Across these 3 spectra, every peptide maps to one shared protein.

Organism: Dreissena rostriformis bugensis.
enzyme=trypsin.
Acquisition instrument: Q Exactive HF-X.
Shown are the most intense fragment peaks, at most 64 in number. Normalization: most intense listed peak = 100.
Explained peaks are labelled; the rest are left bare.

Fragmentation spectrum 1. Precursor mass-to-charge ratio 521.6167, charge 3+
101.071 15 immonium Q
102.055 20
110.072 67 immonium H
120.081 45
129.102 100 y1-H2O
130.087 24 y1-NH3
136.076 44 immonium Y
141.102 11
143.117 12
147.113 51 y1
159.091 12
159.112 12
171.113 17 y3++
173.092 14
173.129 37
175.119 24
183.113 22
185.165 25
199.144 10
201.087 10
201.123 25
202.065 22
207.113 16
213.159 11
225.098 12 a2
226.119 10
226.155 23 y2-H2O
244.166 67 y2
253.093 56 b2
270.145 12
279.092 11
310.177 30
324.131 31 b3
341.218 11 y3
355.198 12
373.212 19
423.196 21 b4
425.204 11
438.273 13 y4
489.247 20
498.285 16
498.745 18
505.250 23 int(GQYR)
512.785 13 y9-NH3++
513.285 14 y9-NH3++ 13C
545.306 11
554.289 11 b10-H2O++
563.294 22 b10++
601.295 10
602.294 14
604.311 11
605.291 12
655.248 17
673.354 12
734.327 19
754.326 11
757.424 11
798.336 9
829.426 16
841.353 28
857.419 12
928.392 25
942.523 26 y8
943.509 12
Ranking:
- DHAVVVGQYRPPPK [very high, 99%]

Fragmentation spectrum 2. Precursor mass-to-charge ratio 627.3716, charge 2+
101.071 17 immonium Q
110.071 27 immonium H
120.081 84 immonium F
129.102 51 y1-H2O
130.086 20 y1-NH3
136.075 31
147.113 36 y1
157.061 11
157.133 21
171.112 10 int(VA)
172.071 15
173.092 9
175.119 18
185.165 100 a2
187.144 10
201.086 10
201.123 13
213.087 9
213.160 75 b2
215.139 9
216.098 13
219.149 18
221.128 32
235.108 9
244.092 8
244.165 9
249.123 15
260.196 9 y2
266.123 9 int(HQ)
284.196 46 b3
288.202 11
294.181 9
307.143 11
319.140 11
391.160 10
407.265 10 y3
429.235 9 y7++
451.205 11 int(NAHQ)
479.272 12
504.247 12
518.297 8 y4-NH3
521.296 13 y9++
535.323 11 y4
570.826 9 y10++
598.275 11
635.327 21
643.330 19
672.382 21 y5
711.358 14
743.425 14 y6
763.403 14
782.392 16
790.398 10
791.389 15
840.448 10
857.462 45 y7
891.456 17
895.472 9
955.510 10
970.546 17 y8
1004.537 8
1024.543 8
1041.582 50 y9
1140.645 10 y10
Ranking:
- IVAINAHQFLK [very high, 99%]

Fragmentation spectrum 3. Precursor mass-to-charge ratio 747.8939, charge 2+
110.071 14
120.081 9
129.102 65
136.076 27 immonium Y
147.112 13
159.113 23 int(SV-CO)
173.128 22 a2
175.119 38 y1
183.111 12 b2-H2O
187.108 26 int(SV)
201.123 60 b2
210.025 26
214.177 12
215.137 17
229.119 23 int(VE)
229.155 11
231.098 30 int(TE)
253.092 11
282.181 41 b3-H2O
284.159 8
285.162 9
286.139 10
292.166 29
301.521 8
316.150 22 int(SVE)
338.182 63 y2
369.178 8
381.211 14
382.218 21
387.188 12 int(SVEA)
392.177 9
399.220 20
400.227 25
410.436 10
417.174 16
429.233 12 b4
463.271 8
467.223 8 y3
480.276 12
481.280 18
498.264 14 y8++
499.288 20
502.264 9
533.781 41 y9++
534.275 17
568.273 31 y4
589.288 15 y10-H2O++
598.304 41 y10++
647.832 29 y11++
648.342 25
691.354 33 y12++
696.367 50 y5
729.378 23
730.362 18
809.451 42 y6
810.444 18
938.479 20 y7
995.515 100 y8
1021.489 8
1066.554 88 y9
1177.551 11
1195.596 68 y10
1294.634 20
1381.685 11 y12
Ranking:
- ISVEAGEIKTEYR [very high, 99%]

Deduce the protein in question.
rRNA 2'-O-methyltransferase fibrillarin (DPMN_058230, A0A9D4HF98, Dreissena polymorpha).

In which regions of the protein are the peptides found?
ISVEAGEIKTEYR (150-162), IVAINAHQFLK (272-282), DHAVVVGQYRPPPK (332-345).

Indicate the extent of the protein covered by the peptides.
A total of 38 of 346 residues (11%).